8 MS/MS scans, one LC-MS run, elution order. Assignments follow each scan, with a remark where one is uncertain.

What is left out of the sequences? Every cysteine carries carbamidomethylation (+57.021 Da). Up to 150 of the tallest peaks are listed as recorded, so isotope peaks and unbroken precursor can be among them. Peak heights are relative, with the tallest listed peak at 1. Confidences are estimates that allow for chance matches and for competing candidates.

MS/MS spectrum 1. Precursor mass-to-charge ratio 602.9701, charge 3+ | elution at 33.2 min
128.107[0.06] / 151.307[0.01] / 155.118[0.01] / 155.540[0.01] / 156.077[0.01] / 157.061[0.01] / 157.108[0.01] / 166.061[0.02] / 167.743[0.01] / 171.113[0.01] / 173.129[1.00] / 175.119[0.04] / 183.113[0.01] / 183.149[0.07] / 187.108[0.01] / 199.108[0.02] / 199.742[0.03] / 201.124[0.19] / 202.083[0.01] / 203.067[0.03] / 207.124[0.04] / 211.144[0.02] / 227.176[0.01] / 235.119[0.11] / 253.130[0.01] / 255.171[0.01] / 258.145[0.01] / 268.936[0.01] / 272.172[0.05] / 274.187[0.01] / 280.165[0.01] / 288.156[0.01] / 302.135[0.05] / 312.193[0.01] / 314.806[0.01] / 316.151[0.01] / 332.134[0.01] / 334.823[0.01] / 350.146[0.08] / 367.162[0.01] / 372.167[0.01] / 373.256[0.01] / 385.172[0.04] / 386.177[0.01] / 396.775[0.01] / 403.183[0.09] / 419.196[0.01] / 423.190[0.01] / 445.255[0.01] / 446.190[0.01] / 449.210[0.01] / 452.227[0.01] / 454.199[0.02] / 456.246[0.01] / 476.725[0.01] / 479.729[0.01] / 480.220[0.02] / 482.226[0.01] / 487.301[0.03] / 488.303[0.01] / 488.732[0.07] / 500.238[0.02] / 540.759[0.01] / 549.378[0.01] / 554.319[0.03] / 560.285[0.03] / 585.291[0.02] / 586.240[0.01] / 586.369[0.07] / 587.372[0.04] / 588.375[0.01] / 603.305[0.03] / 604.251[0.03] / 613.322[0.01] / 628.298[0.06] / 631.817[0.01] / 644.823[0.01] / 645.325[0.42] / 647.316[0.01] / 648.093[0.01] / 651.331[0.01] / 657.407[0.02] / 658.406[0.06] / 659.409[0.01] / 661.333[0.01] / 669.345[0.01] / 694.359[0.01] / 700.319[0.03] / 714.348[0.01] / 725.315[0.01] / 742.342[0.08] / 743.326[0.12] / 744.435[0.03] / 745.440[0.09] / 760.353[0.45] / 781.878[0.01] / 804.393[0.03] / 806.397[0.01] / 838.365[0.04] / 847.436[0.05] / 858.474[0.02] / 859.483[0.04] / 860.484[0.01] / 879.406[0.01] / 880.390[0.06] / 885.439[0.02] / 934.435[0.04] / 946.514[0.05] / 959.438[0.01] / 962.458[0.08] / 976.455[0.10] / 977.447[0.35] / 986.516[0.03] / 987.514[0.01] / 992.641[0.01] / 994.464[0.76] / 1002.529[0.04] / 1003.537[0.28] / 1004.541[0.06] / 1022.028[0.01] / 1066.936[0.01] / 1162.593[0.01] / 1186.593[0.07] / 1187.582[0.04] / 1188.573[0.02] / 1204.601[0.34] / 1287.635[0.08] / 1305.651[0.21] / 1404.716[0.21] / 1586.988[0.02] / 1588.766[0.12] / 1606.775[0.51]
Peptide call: SISDVTPIPHN(+0.98)GCRPR, probability 0.99
Matched intensity: 71%
Order not shown by the fragments: S1-I2, P7-I8, G12-R14
Annotation:
157.11	y1-H2O
171.11	TP-CO internal
173.13	a2
175.12	y1
183.11	b2-H2O
183.15	PI-CO internal
199.11	TP internal
201.12	b2
203.07	SD internal
207.12	PH-CO internal
211.14	PI internal
235.12	PH internal
272.17	y2
288.16	b3
302.14	SDV internal
312.19	TPI internal
316.15	ISD internal
350.15	PHN(+0.98) internal
372.17	y6-NH3++
385.17	b4-H2O
386.18	b4-H2O isotope
403.18	b4
445.26	PIPH internal
449.21	y7++
560.29	PIPHN(+0.98) internal
585.29	b6-H2O
628.30	y5-NH3
645.33	y5
743.33	y6-NH3
760.35	y6
880.39	y7-NH3
977.45	y8-NH3
994.46	y8
1204.60	y10
1287.64	y11-H2O
1305.65	y11
1404.72	y12
1588.77	y14-H2O
1606.78	y14

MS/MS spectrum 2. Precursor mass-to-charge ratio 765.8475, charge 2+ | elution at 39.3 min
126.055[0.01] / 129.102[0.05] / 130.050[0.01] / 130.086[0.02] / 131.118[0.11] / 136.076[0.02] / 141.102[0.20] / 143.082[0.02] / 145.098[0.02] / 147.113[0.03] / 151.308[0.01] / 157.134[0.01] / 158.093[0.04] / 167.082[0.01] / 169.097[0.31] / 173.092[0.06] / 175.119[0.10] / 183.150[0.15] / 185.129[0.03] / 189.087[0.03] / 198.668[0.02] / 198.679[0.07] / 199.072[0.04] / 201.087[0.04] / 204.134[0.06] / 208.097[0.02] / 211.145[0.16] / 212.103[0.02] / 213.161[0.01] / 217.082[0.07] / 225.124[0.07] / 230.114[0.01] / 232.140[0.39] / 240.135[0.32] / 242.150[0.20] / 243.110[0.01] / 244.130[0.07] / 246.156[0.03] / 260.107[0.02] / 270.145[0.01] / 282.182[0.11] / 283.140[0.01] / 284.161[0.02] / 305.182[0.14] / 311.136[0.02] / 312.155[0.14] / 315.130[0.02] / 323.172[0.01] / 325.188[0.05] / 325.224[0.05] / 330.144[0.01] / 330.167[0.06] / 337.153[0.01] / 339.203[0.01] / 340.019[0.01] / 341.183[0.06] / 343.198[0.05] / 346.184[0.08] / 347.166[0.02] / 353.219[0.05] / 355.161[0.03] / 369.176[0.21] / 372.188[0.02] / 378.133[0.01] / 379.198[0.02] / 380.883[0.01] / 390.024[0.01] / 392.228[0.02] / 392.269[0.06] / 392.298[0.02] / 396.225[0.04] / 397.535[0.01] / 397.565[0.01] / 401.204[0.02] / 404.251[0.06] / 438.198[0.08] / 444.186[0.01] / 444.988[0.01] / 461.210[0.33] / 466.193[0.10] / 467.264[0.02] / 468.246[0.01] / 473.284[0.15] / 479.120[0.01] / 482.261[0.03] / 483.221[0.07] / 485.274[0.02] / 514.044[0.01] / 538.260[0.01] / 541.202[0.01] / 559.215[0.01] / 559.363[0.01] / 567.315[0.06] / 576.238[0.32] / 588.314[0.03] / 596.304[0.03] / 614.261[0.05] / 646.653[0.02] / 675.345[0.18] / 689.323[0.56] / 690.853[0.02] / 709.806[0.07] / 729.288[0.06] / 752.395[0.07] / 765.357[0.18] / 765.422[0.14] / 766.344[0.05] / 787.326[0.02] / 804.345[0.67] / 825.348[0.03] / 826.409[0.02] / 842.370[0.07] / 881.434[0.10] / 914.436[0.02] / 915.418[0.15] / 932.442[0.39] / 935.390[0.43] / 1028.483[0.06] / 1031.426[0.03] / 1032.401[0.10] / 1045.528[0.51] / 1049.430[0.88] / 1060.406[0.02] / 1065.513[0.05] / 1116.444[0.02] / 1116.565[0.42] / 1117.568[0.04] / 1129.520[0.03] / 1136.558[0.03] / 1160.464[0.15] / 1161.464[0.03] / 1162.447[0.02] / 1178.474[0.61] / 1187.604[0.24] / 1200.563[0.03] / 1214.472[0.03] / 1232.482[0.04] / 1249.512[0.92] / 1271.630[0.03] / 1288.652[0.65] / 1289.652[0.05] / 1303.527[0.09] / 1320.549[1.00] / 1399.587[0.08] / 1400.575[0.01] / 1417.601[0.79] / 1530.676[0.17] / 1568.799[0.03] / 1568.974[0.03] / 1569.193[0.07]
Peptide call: IPAAENMDIDNN(+0.98)GR, probability 0.60; or IPAAENMDIDN(+0.98)NGR, probability 0.40
From protein: Formate--tetrahydrofolate ligase (fhs, A0A0B7GWW1)
Annotation (top candidate):
141.10	PA-CO internal
143.08	AA internal
158.09	y1-NH3
169.10	PA internal
173.09	AE-CO internal
175.12	y1
183.15	a2
201.09	AE internal
211.15	b2
232.14	y2
240.14	PAA internal
282.18	b3
315.13	AEN internal
325.22	a4
330.14	y3-NH3
347.17	y3
353.22	b4
369.18	PAAE internal
444.19	y4-NH3
461.21	y4
482.26	b5
483.22	PAAEN internal
559.22	y5-NH3
576.24	y5
596.30	b6
614.26	PAAENM internal
689.32	y6
787.33	y7-NH3
804.35	y7
825.35	b8-NH3
842.37	b8
935.39	y8
1031.43	y9-H2O
1032.40	y9-NH3
1049.43	y9
1160.46	y10-H2O
1161.46	y10-H2O isotope
1178.47	y10
1232.48	y11-NH3
1249.51	y11
1303.53	y12-NH3
1320.55	y12
1399.59	y13-H2O
1417.60	y13
1530.68	prec

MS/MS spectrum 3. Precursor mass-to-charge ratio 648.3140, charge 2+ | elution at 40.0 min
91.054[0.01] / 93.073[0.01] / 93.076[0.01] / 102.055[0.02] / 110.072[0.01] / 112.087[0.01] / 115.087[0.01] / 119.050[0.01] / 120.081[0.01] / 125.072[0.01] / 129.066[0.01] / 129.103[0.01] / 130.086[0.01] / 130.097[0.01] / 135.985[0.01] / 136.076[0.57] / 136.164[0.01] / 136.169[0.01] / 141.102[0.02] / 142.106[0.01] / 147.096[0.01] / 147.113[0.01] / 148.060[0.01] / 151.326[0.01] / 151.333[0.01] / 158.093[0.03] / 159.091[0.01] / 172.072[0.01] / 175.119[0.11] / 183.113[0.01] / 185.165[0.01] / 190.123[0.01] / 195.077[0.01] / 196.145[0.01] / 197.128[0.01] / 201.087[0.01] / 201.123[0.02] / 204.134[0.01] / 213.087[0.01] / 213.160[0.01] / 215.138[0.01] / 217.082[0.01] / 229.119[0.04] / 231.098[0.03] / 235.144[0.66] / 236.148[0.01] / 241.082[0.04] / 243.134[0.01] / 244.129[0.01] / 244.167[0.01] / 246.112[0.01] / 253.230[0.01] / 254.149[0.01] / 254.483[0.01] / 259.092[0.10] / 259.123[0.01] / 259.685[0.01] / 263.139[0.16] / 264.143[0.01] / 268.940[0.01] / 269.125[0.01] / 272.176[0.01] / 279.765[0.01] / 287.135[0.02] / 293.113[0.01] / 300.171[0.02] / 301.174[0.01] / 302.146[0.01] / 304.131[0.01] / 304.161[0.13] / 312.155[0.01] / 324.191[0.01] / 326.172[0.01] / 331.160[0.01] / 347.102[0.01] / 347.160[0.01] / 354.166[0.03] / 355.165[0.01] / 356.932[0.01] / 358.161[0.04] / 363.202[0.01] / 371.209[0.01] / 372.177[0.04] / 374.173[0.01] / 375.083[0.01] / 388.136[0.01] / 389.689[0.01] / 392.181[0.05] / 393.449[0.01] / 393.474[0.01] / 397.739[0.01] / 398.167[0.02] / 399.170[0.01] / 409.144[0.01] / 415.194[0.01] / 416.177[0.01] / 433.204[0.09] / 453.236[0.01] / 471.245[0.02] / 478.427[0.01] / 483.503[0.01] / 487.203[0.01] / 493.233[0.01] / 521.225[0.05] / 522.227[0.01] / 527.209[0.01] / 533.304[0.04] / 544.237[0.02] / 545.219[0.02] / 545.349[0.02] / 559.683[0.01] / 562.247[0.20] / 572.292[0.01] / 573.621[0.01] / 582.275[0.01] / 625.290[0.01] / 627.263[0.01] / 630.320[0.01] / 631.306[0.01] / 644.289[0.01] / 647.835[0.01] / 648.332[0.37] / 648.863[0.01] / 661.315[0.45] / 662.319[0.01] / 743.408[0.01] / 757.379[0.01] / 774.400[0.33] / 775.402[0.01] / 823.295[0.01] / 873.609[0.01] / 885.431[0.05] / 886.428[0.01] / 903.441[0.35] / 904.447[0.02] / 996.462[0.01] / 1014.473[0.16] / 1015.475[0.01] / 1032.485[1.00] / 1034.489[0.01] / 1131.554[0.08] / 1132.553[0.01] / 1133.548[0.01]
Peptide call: YVEEIVEEER as its M+1 isotope, probability 0.99
Matched intensity: 85%
From protein: Histidine ammonia-lyase (hutH, A0AAE6M7T2)
Order not shown by the fragments: none
Annotation:
102.06	immonium E
112.09	immonium R-NH3
136.08	immonium Y
158.09	y1-NH3
175.12	y1
185.17	IV-CO internal
201.12	VE-CO internal
213.16	IV internal
215.14	EI-CO internal
229.12	VE internal
231.10	EE-CO internal
235.14	a2
236.15	a2 isotope
241.08	EE-H2O internal
243.13	EI internal
259.09	EE internal
263.14	b2
264.14	b2 isotope
287.14	y2-NH3
304.16	y2
331.16	y5++
354.17	EEI-H2O internal
358.16	VEE internal
372.18	EEI internal
374.17	b3-H2O
388.14	EEE internal
392.18	b3
415.19	y3-H2O
416.18	y3-NH3
433.20	y3
471.25	VEEI internal
487.20	VEEE internal
493.23	a4
521.23	b4
522.23	b4 isotope
544.24	y4-H2O
545.22	y4-NH3
562.25	y4
644.29	y5-NH3
661.32	y5
662.32	y5 isotope
757.38	y6-NH3
774.40	y6
775.40	y6 isotope
885.43	y7-H2O
886.43	y7-H2O isotope
903.44	y7
904.45	y7 isotope
1014.47	y8-H2O
1015.48	y8-H2O isotope
1032.49	y8
1131.55	y9
1132.55	y9 isotope
1133.55	y9 2nd isotope

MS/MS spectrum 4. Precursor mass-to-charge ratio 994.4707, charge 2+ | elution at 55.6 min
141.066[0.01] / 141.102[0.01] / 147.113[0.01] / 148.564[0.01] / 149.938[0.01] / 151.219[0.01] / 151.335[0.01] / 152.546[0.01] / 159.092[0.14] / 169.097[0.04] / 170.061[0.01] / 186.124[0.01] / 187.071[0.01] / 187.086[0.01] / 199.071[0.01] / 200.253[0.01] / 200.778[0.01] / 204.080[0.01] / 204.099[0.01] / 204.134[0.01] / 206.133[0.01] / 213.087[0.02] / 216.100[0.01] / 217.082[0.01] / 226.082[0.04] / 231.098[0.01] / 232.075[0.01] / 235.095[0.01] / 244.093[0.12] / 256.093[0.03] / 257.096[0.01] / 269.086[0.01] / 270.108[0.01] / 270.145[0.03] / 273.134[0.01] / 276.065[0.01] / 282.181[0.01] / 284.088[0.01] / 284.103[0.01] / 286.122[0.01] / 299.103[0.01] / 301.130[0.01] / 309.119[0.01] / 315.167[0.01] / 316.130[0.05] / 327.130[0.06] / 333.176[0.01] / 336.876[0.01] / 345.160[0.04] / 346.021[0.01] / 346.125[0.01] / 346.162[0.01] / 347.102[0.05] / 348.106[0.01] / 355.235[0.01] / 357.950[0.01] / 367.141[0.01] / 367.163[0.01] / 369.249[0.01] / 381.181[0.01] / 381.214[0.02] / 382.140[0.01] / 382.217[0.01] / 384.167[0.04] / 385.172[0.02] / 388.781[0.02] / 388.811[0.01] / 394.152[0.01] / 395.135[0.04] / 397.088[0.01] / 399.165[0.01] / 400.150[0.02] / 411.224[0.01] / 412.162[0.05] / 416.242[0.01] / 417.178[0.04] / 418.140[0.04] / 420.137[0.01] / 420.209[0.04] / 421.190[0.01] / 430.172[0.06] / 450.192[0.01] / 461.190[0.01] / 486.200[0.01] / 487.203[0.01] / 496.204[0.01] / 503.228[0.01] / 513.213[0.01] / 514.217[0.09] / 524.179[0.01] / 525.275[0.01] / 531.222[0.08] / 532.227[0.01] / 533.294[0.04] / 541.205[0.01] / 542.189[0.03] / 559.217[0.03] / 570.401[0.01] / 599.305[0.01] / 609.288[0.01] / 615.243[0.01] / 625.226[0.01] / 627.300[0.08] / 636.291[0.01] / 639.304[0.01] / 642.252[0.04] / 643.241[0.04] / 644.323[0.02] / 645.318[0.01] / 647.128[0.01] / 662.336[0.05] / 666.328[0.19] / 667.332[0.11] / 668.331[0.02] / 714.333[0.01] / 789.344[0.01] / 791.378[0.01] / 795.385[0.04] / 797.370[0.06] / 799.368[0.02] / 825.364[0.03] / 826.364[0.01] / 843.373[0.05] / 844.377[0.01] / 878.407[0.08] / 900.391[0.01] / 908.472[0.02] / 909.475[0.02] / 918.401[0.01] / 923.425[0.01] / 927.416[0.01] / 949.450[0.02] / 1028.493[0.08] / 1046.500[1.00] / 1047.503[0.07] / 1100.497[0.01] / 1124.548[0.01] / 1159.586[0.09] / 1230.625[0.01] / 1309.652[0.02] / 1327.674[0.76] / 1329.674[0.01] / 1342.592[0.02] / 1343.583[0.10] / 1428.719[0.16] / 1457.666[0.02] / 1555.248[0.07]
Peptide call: ENWETPAIPASEELSEGK as its M+1 isotope, probability 0.99
Matched intensity: 68%
Order not shown by the fragments: E1-N2
Annotation:
141.10	PA-CO internal
147.11	y1
159.09	immonium W
169.10	PA internal
186.12	y2-H2O
187.07	EG internal
199.07	SE-H2O internal
204.13	y2
213.09	ET-H2O internal
216.10	a2
217.08	SE internal
226.08	b2-H2O
231.10	ET internal
244.09	b2
270.15	TPA internal
273.13	NW-CO internal
282.18	PAI internal
301.13	NW internal
315.17	y3-H2O
316.13	WE internal
333.18	y3
346.13	SEE internal
385.17	PASE internal
399.17	WET-H2O internal
412.16	b3-H2O
417.18	WET internal
420.21	y4
430.17	b3
514.22	PASEE internal
531.22	a4
532.23	a4 isotope
533.29	y5
541.21	b4-H2O
542.19	b4-NH3
559.22	b4
627.30	PASEEL internal
642.25	b5-H2O
643.24	b5-NH3
644.32	y6-H2O
662.34	y6
791.38	y7
878.41	y8
923.43	b8-H2O
949.45	y9
1028.49	y10-H2O
1046.50	y10
1047.50	y10 isotope
1159.59	y11
1230.63	y12
1309.65	y13-H2O
1327.67	y13
1428.72	y14

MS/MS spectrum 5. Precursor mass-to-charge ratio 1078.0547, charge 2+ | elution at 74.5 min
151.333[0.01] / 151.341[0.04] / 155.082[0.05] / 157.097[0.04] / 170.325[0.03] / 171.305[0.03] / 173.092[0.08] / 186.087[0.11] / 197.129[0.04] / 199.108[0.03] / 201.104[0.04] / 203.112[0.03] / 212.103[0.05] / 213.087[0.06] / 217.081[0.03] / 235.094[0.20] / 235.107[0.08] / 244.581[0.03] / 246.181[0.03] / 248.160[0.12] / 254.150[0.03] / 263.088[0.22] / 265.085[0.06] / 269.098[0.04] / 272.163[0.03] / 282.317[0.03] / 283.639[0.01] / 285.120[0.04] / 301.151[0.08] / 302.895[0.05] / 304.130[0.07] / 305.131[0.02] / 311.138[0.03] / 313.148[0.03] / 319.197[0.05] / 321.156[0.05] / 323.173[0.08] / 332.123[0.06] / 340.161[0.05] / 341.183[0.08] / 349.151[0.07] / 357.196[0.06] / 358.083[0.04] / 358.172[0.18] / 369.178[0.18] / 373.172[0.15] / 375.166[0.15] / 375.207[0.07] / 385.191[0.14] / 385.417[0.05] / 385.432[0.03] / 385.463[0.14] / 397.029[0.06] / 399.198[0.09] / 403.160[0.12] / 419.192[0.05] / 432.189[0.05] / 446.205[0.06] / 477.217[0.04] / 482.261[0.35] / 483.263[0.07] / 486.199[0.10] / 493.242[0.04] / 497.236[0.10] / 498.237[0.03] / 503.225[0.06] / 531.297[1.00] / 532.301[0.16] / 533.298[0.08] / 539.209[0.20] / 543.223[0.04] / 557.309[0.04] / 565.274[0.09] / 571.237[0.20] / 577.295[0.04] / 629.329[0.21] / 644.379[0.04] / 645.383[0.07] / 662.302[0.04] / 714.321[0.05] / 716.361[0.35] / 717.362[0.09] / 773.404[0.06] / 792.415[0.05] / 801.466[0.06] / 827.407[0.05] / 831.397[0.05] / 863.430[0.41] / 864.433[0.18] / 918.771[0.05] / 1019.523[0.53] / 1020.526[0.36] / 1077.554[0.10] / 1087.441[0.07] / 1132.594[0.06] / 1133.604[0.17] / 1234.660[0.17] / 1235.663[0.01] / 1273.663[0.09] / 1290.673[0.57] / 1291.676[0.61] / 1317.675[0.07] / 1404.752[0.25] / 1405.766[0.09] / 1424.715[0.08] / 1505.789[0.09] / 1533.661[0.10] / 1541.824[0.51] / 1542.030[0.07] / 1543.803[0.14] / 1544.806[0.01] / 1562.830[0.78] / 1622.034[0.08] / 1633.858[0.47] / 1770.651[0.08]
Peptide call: TAQGYAGTLGTLGVFSFYATK as its M+2 isotope, probability 0.99
Matched intensity: 35%
From protein: DegT/DnrJ/EryC1/StrS aminotransferase family protein (spsC, A0A0B7GWZ4)
Order not shown by the fragments: T1-A2, Y5-L9, G10-T11, G13-V14, T20-K21
Annotation:
155.08	b2-H2O
173.09	b2
248.16	y2
254.15	GTL-H2O internal
272.16	GTL internal
301.15	b3
319.20	y3
340.16	b4-H2O
349.15	QGY internal
358.17	b4
482.26	y4
483.26	y4 isotope
503.23	b5-H2O
629.33	y5
716.36	y6
717.36	y6 isotope
863.43	b9
864.43	b9 isotope
1019.52	y9
1020.53	y9 isotope
1132.59	y10
1133.60	y10 isotope
1290.67	b14
1291.68	b14 isotope
1543.80	y15-H2O
1544.81	y15-H2O isotope

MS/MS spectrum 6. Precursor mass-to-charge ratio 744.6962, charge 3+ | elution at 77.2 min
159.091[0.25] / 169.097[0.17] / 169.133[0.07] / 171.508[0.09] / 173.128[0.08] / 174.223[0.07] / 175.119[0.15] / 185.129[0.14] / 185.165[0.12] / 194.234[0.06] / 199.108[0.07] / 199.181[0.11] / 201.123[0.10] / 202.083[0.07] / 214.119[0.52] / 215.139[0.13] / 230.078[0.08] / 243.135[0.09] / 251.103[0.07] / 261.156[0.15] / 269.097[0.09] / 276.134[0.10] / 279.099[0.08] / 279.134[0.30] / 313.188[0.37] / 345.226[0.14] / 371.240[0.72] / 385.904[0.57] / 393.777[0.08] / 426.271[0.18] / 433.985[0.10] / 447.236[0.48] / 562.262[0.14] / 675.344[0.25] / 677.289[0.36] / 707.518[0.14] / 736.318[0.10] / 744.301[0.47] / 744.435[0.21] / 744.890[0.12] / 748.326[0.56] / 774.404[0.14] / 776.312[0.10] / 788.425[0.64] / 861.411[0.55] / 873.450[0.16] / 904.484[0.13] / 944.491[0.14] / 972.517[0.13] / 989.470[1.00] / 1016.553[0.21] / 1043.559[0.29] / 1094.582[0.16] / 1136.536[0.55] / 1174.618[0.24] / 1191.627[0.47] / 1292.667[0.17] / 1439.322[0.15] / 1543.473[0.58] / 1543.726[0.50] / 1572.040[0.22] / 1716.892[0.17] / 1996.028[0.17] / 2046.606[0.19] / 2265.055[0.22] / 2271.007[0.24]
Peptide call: NVVLM(+15.99)SSNYAFGALADDWGGK as its M+1 isotope, probability 0.85
Matched intensity: 33%
From protein: Flavodoxin (FUT82_06030, A0A0B7GVF8)
Order not shown by the fragments: N1-V2, M5-N8, Y9-A10, G12-L14, G19-K21
Annotation:
159.09	immonium W
214.12	b2
261.16	y3
276.13	AFG internal
313.19	b3
426.27	b4
447.24	y4
562.26	y5
677.29	y6
748.33	y7
861.41	b8
989.47	y10
1136.54	y11

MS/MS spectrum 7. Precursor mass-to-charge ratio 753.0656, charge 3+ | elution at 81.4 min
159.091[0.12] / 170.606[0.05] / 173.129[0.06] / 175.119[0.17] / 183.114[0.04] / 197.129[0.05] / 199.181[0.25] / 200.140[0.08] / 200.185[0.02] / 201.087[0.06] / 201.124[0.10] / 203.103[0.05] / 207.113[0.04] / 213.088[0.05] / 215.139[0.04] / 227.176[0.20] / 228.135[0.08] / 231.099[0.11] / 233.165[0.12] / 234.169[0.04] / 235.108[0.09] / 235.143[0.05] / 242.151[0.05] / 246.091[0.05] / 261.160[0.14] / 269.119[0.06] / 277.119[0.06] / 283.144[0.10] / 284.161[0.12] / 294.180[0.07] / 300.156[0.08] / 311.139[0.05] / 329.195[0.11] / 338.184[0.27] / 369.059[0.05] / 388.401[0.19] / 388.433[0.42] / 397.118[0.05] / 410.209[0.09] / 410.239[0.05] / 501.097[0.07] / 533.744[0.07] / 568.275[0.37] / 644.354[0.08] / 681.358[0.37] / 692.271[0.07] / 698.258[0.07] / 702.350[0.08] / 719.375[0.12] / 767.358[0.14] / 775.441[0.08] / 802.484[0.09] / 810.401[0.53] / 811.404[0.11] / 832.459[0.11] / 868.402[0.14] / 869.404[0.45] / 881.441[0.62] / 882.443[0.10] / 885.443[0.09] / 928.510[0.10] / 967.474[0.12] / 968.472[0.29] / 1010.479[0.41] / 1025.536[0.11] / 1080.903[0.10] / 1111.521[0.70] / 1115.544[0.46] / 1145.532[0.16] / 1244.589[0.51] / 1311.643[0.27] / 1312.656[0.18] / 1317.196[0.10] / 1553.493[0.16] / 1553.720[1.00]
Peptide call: ILAGSYNLLSLTEAELTEYR as its M+1 isotope, probability 0.99
Matched intensity: 41%
From protein: ABC transporter ATP-binding protein (lolD, A0A0B7GVN0)
Order not shown by the fragments: A3-N7, S10-L11, T17-E18
Annotation:
175.12	y1
199.18	a2
200.19	a2 isotope
227.18	b2
242.15	LAG internal
338.18	y2
568.28	y4
681.36	y5
702.35	b7-NH3
719.38	b7
810.40	y6
811.40	y6 isotope
832.46	b8
881.44	y7
882.44	y7 isotope
928.51	b9-NH3
1010.48	y8
1111.52	y9
1311.64	y11
1312.66	y11 isotope

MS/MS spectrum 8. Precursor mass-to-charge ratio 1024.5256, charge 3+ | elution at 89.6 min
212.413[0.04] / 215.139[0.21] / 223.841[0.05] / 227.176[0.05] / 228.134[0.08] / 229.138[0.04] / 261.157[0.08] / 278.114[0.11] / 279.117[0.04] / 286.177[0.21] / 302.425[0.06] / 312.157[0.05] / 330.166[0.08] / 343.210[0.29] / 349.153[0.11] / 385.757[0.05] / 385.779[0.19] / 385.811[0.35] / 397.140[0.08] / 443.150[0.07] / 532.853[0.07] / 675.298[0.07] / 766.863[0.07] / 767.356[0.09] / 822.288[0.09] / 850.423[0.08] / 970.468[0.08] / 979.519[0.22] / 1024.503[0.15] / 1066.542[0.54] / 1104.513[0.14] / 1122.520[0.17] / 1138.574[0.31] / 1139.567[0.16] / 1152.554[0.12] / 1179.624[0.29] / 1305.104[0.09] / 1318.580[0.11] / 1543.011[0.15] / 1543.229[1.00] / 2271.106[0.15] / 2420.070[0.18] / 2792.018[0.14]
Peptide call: EIPLHMQSGEINNSLNLLSEFSELLNK as its M+2 isotope, probability 0.50
Annotation:
215.14	a2
261.16	y2
312.16	LSE-H2O internal
330.17	LSE internal
766.86	b14-H2O++
767.36	b14-NH3++
979.52	y8
1066.54	y9
1104.51	b10-H2O
1122.52	b10
1179.62	y10

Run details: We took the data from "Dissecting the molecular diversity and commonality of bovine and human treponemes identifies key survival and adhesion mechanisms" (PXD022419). Cell pellets lysed in SDS/DTT with heating and sonication, FASP digestion with trypsin, desalted; nanoLC on a 50 cm C18 column with a 90 min gradient; Q Exactive data-dependent top-10 HCD. Sample conditions: organism: Treponema phagedenis; material: cell pellet. The protease here was trypsin. Data acquired on Q Exactive.